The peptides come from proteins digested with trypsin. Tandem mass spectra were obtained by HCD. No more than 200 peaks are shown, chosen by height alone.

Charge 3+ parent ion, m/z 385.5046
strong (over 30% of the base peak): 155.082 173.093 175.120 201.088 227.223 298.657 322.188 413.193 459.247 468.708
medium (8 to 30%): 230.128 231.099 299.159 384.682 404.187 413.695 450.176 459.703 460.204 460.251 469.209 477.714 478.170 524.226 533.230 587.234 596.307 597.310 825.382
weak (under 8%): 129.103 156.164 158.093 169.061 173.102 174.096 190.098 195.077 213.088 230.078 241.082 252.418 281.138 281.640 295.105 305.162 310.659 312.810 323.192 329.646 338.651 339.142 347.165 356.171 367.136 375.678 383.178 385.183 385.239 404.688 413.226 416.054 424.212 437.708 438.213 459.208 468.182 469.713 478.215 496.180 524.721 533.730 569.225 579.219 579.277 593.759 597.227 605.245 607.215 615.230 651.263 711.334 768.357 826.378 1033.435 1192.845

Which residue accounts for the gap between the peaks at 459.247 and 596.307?
The residue matching the gap of 137.060 is histidine (H), residue mass 137.059.

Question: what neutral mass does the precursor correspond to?
Applying (m/z − 1.00728) × 3 yields 1153.492 Da.

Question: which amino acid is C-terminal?
Arginine [R].

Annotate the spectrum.
| m/z | ion |
|---|---|
| 175.120 | y1 |
| 322.188 | y2 |
| 459.247 | y3 |
| 230.128 | y3++ |
| 596.307 | y4 |
| 298.657 | y4++ |
| 711.334 | y5 |
| 356.171 | y5++ |
| 768.357 | y6 |
| 825.382 | y7 |
| 413.193 | y7++ |
| 477.714 | y8++ |
| 201.088 | b2 |
| 158.093 | y1-NH3 |
| 305.162 | y2-NH3 |
| 579.277 | y4-NH3 |
| 347.165 | y5-H2O++ |
| 375.678 | y6-H2O++ |
| 404.187 | y7-H2O++ |
| 468.708 | y8-H2O++ |
| 533.230 | y9-H2O++ |
| 173.093 | a2 |
| 230.078 | int(GGD) |
| 367.136 | int(GGDH) |
| 174.096 | a2 isotope |
| 299.159 | y4++ isotope |
| 323.192 | y2 isotope |
| 404.688 | y7-H2O++ isotope |
| 413.695 | y7++ isotope |
| 460.251 | y3 isotope |
| 469.209 | y8-H2O++ isotope |
| 469.713 | y8-H2O++ 2nd isotope |
| 478.215 | y8++ isotope |
| 533.730 | y9-H2O++ isotope |
| 597.310 | y4 isotope |
| 826.378 | y7 isotope |

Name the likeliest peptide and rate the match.
AEEGGDHHFR
P(correct): 99%

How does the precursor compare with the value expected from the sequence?
The error is +1.6 ppm relative to the theoretical m/z of 385.5040.